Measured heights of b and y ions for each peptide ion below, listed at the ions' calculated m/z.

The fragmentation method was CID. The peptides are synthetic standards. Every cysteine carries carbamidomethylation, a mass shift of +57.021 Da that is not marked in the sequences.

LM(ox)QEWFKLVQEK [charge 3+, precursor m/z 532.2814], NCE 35
252.145 1 y4++
261.127 10 b2
276.155 3 y2
308.687 2 y5++
372.734 6 y6++
389.185 3 b3
404.214 3 y3
446.269 7 y7++
490.239 1 b7++
503.282 9 y4
518.228 4 b4
539.308 7 y8++
546.781 1 b8++
596.315 1 b9++
603.830 11 y9++
616.366 19 y5
667.859 100 y10++
704.307 4 b5
724.866 4 b11++
741.376 96 y11++
744.461 7 y6
851.376 4 b6
891.530 3 y7
979.471 2 b7
1077.609 2 y8
1092.555 1 b8
1191.623 1 b9
1206.652 1 y9
1319.682 1 b10

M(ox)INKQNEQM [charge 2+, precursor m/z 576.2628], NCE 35
252.136 1 b4++
261.127 14 b2
278.117 10 y2
316.165 1 b5++
373.187 1 b6++
375.170 3 b3
389.182 2 y6++
407.159 3 y3
437.708 20 b7++
446.203 23 y7++
501.737 100 b8++
502.745 58 y8++
503.265 6 b4
521.202 8 y4
631.323 8 b5
649.261 2 y5
745.366 10 b6
777.356 3 y6
874.409 32 b7
891.399 10 y7
1002.467 5 b8
1004.483 2 y8

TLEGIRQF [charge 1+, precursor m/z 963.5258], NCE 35
294.145 1 y2
344.182 1 b3
401.203 3 b4
450.246 5 y3
514.287 3 b5
563.330 2 y4
620.352 100 y5
670.388 46 b6
749.394 5 y6
798.447 23 b7
862.478 4 y7

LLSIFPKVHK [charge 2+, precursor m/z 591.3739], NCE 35
227.175 17 b2
284.172 7 y2
314.207 11 b3
378.232 5 y6++
383.240 7 y3
400.257 3 b7++
427.292 6 b4
434.774 7 y7++
478.290 100 y8++
511.335 8 y4
518.321 21 b9++
534.832 26 y9++
574.360 29 b5
608.388 56 y5
671.413 4 b6
755.456 70 y6
799.508 4 b7
868.540 11 y7
898.576 16 b8
955.572 58 y8
1035.635 31 b9
1068.656 3 y9

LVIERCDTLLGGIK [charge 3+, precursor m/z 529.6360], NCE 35
159.113 1 y3++
213.160 100 b2
244.166 1 y5++
260.197 1 y2
300.708 3 y6++
306.197 2 b5++
317.218 2 y3
326.244 10 b3
351.231 2 y7++
374.240 24 y4
386.213 4 b6++
408.745 1 y8++
443.726 15 b7++
455.286 4 b4
487.324 41 y5
488.760 9 y9++
494.250 31 b8++
550.792 17 b9++
566.811 25 y10++
600.408 25 y6
607.334 16 b10++
611.388 2 b5
631.332 69 y11++
664.356 3 b12++
701.456 14 y7
720.898 5 b13++
737.408 77 y13++
771.418 1 b6
816.483 4 y8
886.445 1 b7
976.513 1 y9
987.493 5 b8
1100.577 3 b9
1132.614 1 y10
1327.704 1 b12

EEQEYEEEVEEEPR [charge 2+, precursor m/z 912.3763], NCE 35
259.092 1 b2
272.172 19 y2
387.151 2 b3
401.214 25 y3
444.209 1 y7++
516.194 4 b4
530.257 26 y4
573.251 1 y9++
654.783 1 y10++
659.299 100 y5
679.257 10 b5
719.304 1 y11++
758.368 41 y6
783.334 25 y12++
808.300 13 b6
887.411 32 y7
937.342 10 b7
1016.453 47 y8
1066.385 21 b8
1145.496 53 y9
1165.453 46 b9
1294.496 19 b10
1308.559 40 y10
1423.538 30 b11
1437.602 12 y11
1552.581 30 b12
1565.660 2 y12
1649.634 2 b13

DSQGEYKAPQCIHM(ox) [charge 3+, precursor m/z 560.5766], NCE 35
166.053 1 y1
203.066 2 b2
288.617 1 y4++
303.112 2 y2
331.125 3 b3
388.146 4 b4
416.196 2 y3
436.691 5 y7++
440.196 4 b8++
517.189 11 b5
576.227 6 y4
582.270 34 y9++
632.767 1 b11++
646.792 25 y10++
675.302 100 y11++
680.252 3 b6
689.309 2 b12++
704.285 3 y5
739.332 19 y12++
757.838 3 b13++
801.338 10 y6
808.347 2 b7
872.375 2 y7
879.384 9 b8
976.437 1 b9
1000.470 1 y8
1104.496 1 b10
1163.534 1 y9
1292.576 1 y10
1377.610 1 b12

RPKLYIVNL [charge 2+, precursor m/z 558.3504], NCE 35
246.145 28 y2
248.174 1 b4++
254.161 20 b2
345.213 11 y3
382.256 5 b3
386.247 6 b6++
435.782 25 b7++
458.297 5 y4
480.300 5 y8++
492.803 100 b8++
495.340 12 b4
621.361 3 y5
658.404 11 b5
734.445 1 y6
771.488 46 b6
862.540 11 y7
870.556 92 b7
959.592 3 y8
984.599 4 b8

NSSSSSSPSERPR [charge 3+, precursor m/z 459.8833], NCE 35
175.119 5 y1
202.082 15 b2
214.640 3 y3++
272.172 6 y2
279.161 1 y4++
289.114 5 b3
322.677 1 y5++
371.204 9 y6++
376.146 3 b4
414.720 14 y7++
428.273 6 y3
458.236 1 y8++
501.752 50 y9++
545.268 100 y10++
550.210 4 b6
588.784 55 y11++
602.265 7 b12++
632.300 11 y12++
637.242 19 b7
644.347 2 y5
734.295 2 b8
741.400 1 y6
950.370 1 b10

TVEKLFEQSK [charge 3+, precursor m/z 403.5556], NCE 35
147.113 1 y1
181.605 1 y3++
201.123 18 b2
234.145 1 y2
246.127 1 y4++
286.176 1 b5++
319.661 1 y5++
330.166 1 b3
359.710 1 b6++
362.203 2 y3
376.203 1 y6++
424.232 1 b7++
440.250 3 y7++
458.261 1 b4
488.261 1 b8++
491.246 3 y4
504.772 100 y8++
531.777 1 b9++
554.306 23 y9++
571.345 1 b5
638.314 3 y5
718.413 1 b6
751.398 3 y6
847.456 1 b7
879.493 1 y7